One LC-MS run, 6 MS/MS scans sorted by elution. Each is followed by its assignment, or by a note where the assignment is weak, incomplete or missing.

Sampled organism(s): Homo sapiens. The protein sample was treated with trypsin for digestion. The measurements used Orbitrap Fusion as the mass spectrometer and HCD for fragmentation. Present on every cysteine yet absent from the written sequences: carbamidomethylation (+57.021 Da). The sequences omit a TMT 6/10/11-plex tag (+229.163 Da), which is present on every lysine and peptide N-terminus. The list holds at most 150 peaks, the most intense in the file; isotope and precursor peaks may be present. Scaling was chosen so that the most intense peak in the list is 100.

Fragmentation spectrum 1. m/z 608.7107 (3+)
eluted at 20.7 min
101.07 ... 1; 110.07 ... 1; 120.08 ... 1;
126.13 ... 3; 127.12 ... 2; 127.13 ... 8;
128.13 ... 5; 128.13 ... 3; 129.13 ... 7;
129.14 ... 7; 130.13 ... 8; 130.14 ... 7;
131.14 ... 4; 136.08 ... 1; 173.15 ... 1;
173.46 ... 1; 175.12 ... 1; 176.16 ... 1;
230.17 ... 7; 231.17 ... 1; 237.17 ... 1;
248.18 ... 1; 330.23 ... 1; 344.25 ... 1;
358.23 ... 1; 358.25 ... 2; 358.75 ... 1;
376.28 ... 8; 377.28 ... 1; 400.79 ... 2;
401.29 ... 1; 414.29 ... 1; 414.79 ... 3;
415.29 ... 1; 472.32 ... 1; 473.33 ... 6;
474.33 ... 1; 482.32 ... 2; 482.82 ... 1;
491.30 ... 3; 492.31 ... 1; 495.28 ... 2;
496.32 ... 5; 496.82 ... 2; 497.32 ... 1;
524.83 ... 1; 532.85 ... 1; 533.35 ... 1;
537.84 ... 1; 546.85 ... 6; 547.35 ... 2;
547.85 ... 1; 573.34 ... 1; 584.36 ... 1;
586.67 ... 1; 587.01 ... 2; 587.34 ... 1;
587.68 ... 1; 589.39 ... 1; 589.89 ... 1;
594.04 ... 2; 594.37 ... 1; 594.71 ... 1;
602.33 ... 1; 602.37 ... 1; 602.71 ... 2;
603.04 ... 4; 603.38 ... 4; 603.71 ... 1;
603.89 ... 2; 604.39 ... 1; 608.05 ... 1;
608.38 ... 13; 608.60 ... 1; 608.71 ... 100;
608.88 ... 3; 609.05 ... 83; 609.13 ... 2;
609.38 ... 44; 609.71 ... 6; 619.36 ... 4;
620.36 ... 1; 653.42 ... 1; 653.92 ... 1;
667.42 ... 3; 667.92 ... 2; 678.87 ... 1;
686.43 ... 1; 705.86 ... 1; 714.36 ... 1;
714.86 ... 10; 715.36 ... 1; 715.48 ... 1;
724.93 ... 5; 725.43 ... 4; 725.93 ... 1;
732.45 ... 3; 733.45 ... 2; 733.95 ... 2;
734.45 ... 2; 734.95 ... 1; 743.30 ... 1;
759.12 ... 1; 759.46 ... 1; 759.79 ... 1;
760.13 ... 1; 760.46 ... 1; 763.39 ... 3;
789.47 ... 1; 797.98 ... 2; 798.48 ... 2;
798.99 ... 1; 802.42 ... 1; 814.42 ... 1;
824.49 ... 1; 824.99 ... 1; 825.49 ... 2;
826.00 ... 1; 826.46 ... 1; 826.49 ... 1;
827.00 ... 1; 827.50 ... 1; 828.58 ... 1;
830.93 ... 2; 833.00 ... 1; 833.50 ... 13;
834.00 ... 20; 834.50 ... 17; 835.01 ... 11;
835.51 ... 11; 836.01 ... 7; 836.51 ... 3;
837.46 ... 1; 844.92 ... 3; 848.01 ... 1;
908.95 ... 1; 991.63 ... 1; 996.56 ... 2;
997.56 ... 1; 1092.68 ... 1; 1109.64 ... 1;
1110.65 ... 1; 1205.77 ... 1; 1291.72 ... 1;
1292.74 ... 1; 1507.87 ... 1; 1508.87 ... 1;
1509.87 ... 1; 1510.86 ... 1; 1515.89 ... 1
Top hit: QKLYTLQDK, 0.99
Precursor error: -1.2 ppm | Backbone bonds with an ion: 8 of 8 | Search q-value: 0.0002
Annotation:
imm(Q): 101.07
reporter ion: 126.13
reporter ion: 127.12
reporter ion: 127.13
reporter ion: 128.13
reporter ion: 128.13
reporter ion: 129.13
reporter ion: 129.14
reporter ion: 130.13
reporter ion: 130.14
reporter ion: 131.14
imm(Y): 136.08
intact tag: 230.17
intact tag isotope: 231.17
a1: 330.23
b1: 358.23
b2²⁺: 358.25
b2²⁺ isotope: 358.75
y1: 376.28
y1 isotope: 377.28
b3²⁺: 414.79
b3²⁺ isotope: 415.29
y2: 491.30
y2 isotope: 492.31
b4²⁺: 496.32
b4²⁺ isotope: 496.82
b4²⁺ 2nd isotope: 497.32
b5-H2O²⁺: 537.84
b5²⁺: 546.85
b5²⁺ isotope: 547.35
b5²⁺ 2nd isotope: 547.85
y3-NH3: 602.33
p-H2O³⁺: 602.71
p-NH3³⁺: 603.04
p³⁺: 608.71
p³⁺ isotope: 609.05
p³⁺ 2nd isotope: 609.38
p³⁺ 3rd isotope: 609.71
y3: 619.36
y3 isotope: 620.36
b7²⁺: 667.42
b7²⁺ isotope: 667.92
b2: 715.48
b8²⁺: 724.93
b8²⁺ isotope: 725.43
b8²⁺ 2nd isotope: 725.93
y4: 732.45
y4 isotope: 733.45
b3: 828.58
y5: 833.50
b4: 991.63
y6: 996.56
y6 isotope: 997.56
b5: 1092.68
y7: 1109.64
y7 isotope: 1110.65
b6: 1205.77

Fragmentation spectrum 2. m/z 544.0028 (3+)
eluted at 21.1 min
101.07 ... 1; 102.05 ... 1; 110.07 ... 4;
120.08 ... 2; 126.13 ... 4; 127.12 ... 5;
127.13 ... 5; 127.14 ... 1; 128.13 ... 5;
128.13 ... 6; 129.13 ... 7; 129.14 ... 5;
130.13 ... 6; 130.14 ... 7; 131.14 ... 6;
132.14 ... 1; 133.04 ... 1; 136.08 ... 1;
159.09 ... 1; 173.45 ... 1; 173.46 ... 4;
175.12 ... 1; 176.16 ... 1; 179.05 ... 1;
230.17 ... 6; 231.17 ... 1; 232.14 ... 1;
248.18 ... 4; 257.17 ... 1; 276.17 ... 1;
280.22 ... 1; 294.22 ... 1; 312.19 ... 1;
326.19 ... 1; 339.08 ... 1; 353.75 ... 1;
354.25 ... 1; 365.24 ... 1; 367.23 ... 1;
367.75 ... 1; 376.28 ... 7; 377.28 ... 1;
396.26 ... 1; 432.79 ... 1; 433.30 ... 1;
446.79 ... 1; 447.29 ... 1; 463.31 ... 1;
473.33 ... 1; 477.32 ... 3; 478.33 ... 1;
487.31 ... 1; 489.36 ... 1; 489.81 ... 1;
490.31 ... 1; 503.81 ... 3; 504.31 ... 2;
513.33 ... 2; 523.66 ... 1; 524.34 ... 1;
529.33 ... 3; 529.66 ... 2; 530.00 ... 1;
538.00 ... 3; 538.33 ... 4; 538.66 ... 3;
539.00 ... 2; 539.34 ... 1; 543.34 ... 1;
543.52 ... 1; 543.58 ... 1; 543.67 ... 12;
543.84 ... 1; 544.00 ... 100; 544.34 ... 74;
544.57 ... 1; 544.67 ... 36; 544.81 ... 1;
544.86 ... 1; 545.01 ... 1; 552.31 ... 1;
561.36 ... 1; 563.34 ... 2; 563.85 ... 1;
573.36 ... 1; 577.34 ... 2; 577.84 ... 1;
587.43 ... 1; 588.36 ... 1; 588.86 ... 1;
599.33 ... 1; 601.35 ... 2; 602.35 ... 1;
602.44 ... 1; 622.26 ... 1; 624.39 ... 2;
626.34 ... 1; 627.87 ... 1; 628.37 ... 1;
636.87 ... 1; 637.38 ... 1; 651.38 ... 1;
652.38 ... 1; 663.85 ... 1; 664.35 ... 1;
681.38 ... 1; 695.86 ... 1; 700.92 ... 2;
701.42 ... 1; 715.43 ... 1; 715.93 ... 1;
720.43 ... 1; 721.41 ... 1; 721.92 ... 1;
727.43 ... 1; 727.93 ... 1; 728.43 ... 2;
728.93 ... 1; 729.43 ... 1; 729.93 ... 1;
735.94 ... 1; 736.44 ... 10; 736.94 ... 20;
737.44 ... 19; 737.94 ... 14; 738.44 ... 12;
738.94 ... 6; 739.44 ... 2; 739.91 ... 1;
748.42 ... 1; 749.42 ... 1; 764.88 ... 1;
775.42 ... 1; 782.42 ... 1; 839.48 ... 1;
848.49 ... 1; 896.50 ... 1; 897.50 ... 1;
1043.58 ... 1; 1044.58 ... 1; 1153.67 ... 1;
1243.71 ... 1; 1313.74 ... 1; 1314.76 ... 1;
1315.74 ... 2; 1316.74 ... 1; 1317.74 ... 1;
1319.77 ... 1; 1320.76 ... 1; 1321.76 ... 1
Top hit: KFGTNFTK, 0.99
Precursor error: +0.4 ppm | Backbone bonds with an ion: 7 of 7 | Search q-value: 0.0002
Annotation:
imm(F): 120.08
reporter ion: 126.13
reporter ion: 127.12
reporter ion: 127.13
reporter ion: 127.14
reporter ion: 128.13
reporter ion: 128.13
reporter ion: 129.13
reporter ion: 129.14
reporter ion: 130.13
reporter ion: 130.14
reporter ion: 131.14
reporter ion isotope: 132.14
intact tag: 230.17
intact tag isotope: 231.17
b1²⁺: 294.22
b2²⁺: 367.75
y1: 376.28
y1 isotope: 377.28
b3²⁺: 396.26
b4²⁺: 446.79
b4²⁺ isotope: 447.29
y2: 477.32
y2 isotope: 478.33
b5²⁺: 503.81
b5²⁺ isotope: 504.31
p-H2O³⁺: 538.00
p-NH3³⁺: 538.33
p-NH3³⁺ isotope: 538.66
p-NH3³⁺ 2nd isotope: 539.00
p³⁺: 544.00
p³⁺ isotope: 544.34
p³⁺ 2nd isotope: 544.67
p³⁺ 3rd isotope: 545.01
b6²⁺: 577.34
b6²⁺ isotope: 577.84
b1: 587.43
y3: 624.39
b7²⁺: 627.87
b7²⁺ isotope: 628.37
y4-H2O: 720.43
y4-NH3: 721.41
y5: 839.48
y6: 896.50
y6 isotope: 897.50
y7: 1043.58
y7 isotope: 1044.58
b6: 1153.67

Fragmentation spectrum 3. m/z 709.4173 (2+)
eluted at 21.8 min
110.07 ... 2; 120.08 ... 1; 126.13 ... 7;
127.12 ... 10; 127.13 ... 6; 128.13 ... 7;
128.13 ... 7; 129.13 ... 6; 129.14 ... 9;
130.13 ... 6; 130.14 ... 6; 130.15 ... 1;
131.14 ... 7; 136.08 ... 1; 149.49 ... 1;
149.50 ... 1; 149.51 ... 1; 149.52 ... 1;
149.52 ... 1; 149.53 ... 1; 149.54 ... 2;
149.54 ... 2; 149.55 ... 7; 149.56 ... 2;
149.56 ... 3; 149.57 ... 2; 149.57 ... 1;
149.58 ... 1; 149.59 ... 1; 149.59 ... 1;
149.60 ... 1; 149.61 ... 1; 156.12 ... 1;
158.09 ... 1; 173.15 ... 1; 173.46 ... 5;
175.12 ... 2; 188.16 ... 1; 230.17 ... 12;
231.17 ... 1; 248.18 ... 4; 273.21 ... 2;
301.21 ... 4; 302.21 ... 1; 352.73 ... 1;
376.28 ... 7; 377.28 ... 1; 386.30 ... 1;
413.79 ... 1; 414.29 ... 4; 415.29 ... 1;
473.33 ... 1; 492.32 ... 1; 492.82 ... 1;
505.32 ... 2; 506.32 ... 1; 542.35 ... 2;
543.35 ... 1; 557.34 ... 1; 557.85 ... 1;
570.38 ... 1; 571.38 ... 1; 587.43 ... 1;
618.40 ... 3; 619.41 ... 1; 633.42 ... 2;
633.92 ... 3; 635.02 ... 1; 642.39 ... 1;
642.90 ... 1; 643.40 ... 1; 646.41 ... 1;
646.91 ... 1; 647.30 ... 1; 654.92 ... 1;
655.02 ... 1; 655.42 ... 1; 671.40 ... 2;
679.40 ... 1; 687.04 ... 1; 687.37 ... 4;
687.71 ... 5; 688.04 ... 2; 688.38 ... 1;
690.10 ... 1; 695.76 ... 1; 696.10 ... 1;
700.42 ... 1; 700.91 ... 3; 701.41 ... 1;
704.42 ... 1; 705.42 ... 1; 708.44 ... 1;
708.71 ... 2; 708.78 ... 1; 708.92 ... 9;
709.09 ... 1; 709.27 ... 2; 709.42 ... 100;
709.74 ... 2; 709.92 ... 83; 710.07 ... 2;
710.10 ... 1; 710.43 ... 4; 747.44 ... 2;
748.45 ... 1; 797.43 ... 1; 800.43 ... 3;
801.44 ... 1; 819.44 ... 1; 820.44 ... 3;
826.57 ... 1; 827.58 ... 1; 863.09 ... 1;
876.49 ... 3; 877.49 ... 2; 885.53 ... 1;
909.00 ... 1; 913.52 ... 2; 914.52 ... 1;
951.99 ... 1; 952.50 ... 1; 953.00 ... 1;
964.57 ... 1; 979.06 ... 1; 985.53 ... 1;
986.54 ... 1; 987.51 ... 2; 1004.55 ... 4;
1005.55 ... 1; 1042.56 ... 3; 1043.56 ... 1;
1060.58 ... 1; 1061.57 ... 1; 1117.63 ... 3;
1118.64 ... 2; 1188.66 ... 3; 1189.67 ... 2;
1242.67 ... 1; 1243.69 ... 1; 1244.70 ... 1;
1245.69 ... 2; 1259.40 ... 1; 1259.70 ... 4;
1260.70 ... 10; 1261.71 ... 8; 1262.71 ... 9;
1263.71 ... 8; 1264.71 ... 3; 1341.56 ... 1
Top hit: ALQEIEEK, 0.55; ALQEEIEK, 0.45
These differ by one swap of neighbours.
Annotation, taking the likeliest candidate:
reporter ion: 126.13
reporter ion: 127.12
reporter ion: 127.13
reporter ion: 128.13
reporter ion: 128.13
reporter ion: 129.13
reporter ion: 129.14
reporter ion: 130.13
reporter ion: 130.14
reporter ion: 130.15
reporter ion: 131.14
intact tag: 230.17
intact tag isotope: 231.17
a1: 273.21
b1: 301.21
b1 isotope: 302.21
y1: 376.28
y1 isotope: 377.28
a2: 386.30
b2: 414.29
b2 isotope: 415.29
y2: 505.32
y2 isotope: 506.32
b3: 542.35
b3 isotope: 543.35
a4: 643.40
b4: 671.40
p-H2O²⁺: 700.42
p-NH3²⁺: 700.91
p-NH3²⁺ isotope: 701.41
p²⁺: 709.42
p²⁺ isotope: 709.92
p²⁺ 2nd isotope: 710.43
y4: 747.44
y4 isotope: 748.45
y5: 876.49
y5 isotope: 877.49
a6: 885.53
b6: 913.52
b6 isotope: 914.52
y6-H2O: 986.54
y6-NH3: 987.51
y6: 1004.55
y6 isotope: 1005.55
b7: 1042.56
b7 isotope: 1043.56
y7: 1117.63
y7 isotope: 1118.64

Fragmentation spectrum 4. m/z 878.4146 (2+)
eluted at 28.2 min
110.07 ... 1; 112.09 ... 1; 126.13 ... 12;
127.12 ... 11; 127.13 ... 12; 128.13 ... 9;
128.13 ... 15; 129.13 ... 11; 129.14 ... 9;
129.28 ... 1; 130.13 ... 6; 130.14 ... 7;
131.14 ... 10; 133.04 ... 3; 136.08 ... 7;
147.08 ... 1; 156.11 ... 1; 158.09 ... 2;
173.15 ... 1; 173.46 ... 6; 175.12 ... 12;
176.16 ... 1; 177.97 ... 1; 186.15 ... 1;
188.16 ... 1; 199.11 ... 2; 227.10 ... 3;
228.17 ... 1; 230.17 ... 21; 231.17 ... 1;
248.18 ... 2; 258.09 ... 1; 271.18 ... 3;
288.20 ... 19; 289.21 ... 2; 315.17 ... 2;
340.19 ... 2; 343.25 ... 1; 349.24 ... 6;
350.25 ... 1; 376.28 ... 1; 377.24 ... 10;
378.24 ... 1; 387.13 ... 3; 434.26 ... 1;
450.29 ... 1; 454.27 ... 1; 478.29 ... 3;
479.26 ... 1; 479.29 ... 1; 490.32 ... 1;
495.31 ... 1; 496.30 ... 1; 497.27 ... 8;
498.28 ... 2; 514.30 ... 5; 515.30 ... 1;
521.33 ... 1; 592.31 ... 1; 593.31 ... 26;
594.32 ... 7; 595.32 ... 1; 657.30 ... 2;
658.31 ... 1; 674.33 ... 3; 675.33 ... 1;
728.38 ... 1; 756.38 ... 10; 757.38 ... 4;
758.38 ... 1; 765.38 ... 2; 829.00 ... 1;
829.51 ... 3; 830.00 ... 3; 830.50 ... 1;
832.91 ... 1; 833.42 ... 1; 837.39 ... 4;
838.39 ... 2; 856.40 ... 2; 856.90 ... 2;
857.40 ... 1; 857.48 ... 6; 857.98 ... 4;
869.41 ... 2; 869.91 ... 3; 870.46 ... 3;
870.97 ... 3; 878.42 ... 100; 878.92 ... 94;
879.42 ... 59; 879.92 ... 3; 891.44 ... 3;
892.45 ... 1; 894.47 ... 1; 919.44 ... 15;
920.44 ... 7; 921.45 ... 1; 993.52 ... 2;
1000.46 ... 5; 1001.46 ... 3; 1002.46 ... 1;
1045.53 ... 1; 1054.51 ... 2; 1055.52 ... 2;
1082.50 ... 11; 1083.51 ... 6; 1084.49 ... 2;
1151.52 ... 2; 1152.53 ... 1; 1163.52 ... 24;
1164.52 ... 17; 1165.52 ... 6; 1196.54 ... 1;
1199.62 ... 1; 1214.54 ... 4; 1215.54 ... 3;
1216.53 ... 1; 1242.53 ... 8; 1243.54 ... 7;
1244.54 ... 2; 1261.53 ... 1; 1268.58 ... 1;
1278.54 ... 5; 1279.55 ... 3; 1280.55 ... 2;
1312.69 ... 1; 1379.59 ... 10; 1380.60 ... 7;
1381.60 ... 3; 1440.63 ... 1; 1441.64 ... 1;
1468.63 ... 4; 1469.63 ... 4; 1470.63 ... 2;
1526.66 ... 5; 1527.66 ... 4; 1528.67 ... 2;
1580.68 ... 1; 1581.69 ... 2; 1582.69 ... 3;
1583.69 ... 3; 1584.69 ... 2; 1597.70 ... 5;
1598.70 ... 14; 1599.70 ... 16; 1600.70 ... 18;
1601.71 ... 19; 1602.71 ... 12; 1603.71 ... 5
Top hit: FTDYYYCPELR, 0.99
Precursor error: -1.7 ppm | Backbone bonds with an ion: 9 of 10 | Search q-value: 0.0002
Annotation:
imm(R-NH3): 112.09
reporter ion: 126.13
reporter ion: 127.12
reporter ion: 127.13
reporter ion: 128.13
reporter ion: 128.13
reporter ion: 129.13
reporter ion: 129.14
reporter ion: 130.13
reporter ion: 130.14
reporter ion: 131.14
imm(C(cam)): 133.04
imm(Y): 136.08
y1-NH3: 158.09
y1: 175.12
int. PE-CO: 199.11
int. PE: 227.10
intact tag: 230.17
intact tag isotope: 231.17
int. CP: 258.09
y2-NH3: 271.18
y2: 288.20
y2 isotope: 289.21
int. PEL: 340.19
a1: 349.24
a1 isotope: 350.25
b1: 377.24
b1 isotope: 378.24
int. CPE: 387.13
a2: 450.29
b2: 478.29
b2 isotope: 479.29
y4-NH3: 497.27
y4-NH3 isotope: 498.28
y4: 514.30
y4 isotope: 515.30
b3: 593.31
b3 isotope: 594.32
b3 2nd isotope: 595.32
y5-NH3: 657.30
y5-NH3 isotope: 658.31
y5: 674.33
y5 isotope: 675.33
a4: 728.38
b4: 756.38
b4 isotope: 757.38
b4 2nd isotope: 758.38
y6: 837.39
y6 isotope: 838.39
p-H2O²⁺: 869.41
p-NH3²⁺: 869.91
p²⁺: 878.42
p²⁺ isotope: 878.92
p²⁺ 2nd isotope: 879.42
p²⁺ 3rd isotope: 879.92
a5: 891.44
a5 isotope: 892.45
b5: 919.44
b5 isotope: 920.44
b5 2nd isotope: 921.45
y7: 1000.46
y7 isotope: 1001.46
y7 2nd isotope: 1002.46
a6: 1054.51
a6 isotope: 1055.52
b6: 1082.50
b6 isotope: 1083.51
y8: 1163.52
y8 isotope: 1164.52
y8 2nd isotope: 1165.52
a7: 1214.54
a7 isotope: 1215.54
a7 2nd isotope: 1216.53
b7: 1242.53
b7 isotope: 1243.54
b7 2nd isotope: 1244.54
y9-NH3: 1261.53
y9: 1278.54
y9 isotope: 1279.55
y9 2nd isotope: 1280.55
y10: 1379.59
y10 isotope: 1380.60
y10 2nd isotope: 1381.60
a9: 1440.63
a9 isotope: 1441.64
b9: 1468.63
b9 isotope: 1469.63
b9 2nd isotope: 1470.63

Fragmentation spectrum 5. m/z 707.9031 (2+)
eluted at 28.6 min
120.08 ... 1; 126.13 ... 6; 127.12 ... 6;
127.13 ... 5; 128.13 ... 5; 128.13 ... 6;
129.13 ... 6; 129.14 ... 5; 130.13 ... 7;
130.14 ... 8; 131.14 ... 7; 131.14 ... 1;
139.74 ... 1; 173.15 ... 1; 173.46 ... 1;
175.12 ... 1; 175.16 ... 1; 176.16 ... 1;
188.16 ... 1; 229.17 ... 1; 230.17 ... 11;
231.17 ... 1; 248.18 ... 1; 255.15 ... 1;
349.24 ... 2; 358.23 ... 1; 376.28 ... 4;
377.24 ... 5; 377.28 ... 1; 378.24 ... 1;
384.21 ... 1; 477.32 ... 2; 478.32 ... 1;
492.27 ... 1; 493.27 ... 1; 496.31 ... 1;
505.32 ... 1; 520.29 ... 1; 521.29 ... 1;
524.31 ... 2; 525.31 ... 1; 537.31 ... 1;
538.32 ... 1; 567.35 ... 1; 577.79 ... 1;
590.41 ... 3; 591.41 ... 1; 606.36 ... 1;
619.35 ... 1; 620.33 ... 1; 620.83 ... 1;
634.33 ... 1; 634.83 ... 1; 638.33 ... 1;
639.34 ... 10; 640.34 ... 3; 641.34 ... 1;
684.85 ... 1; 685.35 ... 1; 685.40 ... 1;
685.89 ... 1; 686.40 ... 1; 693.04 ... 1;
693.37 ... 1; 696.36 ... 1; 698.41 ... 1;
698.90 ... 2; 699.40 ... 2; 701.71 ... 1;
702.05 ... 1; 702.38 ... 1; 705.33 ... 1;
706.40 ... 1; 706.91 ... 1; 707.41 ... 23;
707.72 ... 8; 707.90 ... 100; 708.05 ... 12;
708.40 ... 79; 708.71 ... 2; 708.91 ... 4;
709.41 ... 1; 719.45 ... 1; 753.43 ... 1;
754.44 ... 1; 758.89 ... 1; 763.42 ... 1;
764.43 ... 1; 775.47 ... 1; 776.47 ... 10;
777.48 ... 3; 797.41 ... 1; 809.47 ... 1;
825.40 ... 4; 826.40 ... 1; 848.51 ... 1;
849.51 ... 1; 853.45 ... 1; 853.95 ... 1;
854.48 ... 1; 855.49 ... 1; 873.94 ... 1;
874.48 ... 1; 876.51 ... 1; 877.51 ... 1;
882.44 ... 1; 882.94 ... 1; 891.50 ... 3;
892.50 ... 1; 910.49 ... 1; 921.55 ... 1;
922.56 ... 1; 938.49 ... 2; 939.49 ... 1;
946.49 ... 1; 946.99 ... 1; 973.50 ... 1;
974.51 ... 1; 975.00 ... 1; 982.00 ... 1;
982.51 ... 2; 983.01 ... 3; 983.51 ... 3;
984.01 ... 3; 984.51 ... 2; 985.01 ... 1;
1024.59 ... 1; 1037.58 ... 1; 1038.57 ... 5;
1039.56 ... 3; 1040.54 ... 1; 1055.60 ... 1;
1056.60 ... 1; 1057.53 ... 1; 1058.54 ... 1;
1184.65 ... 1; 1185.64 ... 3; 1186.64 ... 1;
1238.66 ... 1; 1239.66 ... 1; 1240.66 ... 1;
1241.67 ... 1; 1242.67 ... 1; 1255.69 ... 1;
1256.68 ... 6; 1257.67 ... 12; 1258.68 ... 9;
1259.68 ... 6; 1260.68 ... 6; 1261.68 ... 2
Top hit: FFDGELTK, 0.99
Precursor error: +0.5 ppm | Backbone bonds with an ion: 7 of 7 | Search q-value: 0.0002
Annotation:
imm(F): 120.08
reporter ion: 126.13
reporter ion: 127.12
reporter ion: 127.13
reporter ion: 128.13
reporter ion: 128.13
reporter ion: 129.13
reporter ion: 129.14
reporter ion: 130.13
reporter ion: 130.14
reporter ion: 131.14
reporter ion: 131.14
intact tag: 230.17
intact tag isotope: 231.17
a1: 349.24
y1: 376.28
b1: 377.24
y1 isotope: 377.28
b1 isotope: 378.24
y2: 477.32
y2 isotope: 478.32
a2: 496.31
b2: 524.31
b2 isotope: 525.31
y3: 590.41
y3 isotope: 591.41
b3: 639.34
b3 isotope: 640.34
b3 2nd isotope: 641.34
b4: 696.36
p-H2O²⁺: 698.90
p-H2O²⁺ isotope: 699.40
p²⁺: 707.90
p²⁺ isotope: 708.40
p²⁺ 2nd isotope: 708.91
p²⁺ 3rd isotope: 709.41
y4: 719.45
y5: 776.47
y5 isotope: 777.48
a5: 797.41
b5: 825.40
b5 isotope: 826.40
y6-NH3: 874.48
y6: 891.50
y6 isotope: 892.50
a6: 910.49
b6: 938.49
b6 isotope: 939.49
y7: 1038.57
Probably co-isolated: FDLTGIPPAPR (2+), giving y1 175.12, b2 492.27, y5 537.31, b4 706.40, b5 763.42, b6 876.51, y9 921.55

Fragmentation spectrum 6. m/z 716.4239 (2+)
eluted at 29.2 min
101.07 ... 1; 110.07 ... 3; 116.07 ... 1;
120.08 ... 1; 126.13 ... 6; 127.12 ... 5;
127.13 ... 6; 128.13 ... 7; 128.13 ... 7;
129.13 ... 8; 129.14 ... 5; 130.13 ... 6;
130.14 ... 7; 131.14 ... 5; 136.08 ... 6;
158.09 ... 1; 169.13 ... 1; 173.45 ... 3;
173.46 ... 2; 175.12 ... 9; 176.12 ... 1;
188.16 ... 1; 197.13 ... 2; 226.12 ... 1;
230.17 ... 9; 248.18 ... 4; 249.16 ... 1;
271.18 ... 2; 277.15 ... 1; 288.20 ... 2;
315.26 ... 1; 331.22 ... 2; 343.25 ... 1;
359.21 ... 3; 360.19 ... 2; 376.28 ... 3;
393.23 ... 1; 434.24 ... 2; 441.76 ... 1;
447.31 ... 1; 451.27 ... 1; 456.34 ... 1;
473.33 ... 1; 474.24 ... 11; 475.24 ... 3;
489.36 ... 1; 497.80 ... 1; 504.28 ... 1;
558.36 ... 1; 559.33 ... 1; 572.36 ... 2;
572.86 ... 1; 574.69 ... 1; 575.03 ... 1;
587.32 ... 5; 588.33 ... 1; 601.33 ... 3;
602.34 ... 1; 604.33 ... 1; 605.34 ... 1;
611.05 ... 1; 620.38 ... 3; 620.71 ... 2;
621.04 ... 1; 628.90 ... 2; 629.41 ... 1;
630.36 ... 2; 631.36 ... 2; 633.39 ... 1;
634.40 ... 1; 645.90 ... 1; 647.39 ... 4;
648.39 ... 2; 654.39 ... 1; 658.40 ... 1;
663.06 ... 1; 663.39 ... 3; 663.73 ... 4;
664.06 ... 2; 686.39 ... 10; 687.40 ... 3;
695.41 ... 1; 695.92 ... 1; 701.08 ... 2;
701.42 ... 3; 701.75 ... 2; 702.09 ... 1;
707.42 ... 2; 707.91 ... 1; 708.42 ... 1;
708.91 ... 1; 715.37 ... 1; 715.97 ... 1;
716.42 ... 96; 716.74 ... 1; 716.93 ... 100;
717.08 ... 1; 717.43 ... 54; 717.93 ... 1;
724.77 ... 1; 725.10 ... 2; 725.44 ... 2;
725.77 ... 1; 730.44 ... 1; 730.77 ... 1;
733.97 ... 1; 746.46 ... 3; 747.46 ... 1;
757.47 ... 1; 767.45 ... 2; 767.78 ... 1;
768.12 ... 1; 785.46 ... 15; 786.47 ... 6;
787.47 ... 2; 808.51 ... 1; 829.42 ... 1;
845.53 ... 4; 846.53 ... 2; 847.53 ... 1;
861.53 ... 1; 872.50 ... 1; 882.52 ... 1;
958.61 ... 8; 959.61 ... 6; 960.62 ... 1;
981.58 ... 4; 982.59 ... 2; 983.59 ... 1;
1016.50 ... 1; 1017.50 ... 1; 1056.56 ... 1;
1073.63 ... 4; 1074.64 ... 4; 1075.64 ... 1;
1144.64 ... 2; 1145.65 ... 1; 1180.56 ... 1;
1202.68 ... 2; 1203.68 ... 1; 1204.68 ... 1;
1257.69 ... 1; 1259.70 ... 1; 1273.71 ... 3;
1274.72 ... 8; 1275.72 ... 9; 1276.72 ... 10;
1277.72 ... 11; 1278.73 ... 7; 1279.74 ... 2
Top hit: EDIVVPVYLR, 0.99
Precursor error: -0.3 ppm | Backbone bonds with an ion: 9 of 9 | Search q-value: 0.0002
Annotation:
reporter ion: 126.13
reporter ion: 127.12
reporter ion: 127.13
reporter ion: 128.13
reporter ion: 128.13
reporter ion: 129.13
reporter ion: 129.14
reporter ion: 130.13
reporter ion: 130.14
reporter ion: 131.14
imm(Y): 136.08
y1-NH3: 158.09
int. VP-CO: 169.13
y1: 175.12
y1 isotope: 176.12
int. VP: 197.13
intact tag: 230.17
int. YL-CO: 249.16
y2-NH3: 271.18
int. YL: 277.15
y2: 288.20
a1: 331.22
b1: 359.21
int. PVY: 360.19
y3-NH3: 434.24
y3: 451.27
b2: 474.24
b2 isotope: 475.24
a3: 559.33
b3: 587.32
b3 isotope: 588.33
y5-NH3: 630.36
y5-NH3 isotope: 631.36
y5: 647.39
y5 isotope: 648.39
a4: 658.40
b4: 686.39
b4 isotope: 687.40
p-H2O²⁺: 707.42
p-NH3²⁺: 707.91
p²⁺: 716.42
p²⁺ isotope: 716.93
p²⁺ 2nd isotope: 717.43
p²⁺ 3rd isotope: 717.93
y6: 746.46
y6 isotope: 747.46
a5: 757.47
b5-H2O: 767.45
b5: 785.46
b5 isotope: 786.47
b5 2nd isotope: 787.47
y7: 845.53
y7 isotope: 846.53
y7 2nd isotope: 847.53
b6: 882.52
y8: 958.61
y8 isotope: 959.61
y8 2nd isotope: 960.62
b7: 981.58
b7 isotope: 982.59
b7 2nd isotope: 983.59
y9: 1073.63
y9 isotope: 1074.64
y9 2nd isotope: 1075.64
b8: 1144.64
b8 isotope: 1145.65